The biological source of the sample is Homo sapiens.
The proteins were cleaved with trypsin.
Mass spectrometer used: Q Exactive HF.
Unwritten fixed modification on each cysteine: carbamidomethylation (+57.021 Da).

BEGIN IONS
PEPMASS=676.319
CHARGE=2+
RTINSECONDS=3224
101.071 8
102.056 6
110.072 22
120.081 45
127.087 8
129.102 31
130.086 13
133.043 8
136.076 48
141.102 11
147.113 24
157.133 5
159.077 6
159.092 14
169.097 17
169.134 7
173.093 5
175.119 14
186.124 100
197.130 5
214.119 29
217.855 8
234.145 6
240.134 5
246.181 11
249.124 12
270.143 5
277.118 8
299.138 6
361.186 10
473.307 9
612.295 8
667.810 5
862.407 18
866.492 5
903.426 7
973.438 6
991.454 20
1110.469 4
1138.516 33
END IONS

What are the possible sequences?
NVFECNDQVVK
Confidence: confident

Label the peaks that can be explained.
101.071 immonium Q, 102.056 immonium E, 120.081 immonium F, 129.102 y1-H2O, 130.086 y1-NH3, 133.043 immonium C(cam), 147.113 y1, 186.124 a2, 214.119 b2, 246.181 y2, 249.124 int(FE-CO), 277.118 int(FE), 361.186 b3, 473.307 y4, 667.810 precursor-NH3 2+, 862.407 y7, 973.438 y8-H2O, 991.454 y8, 1138.516 y9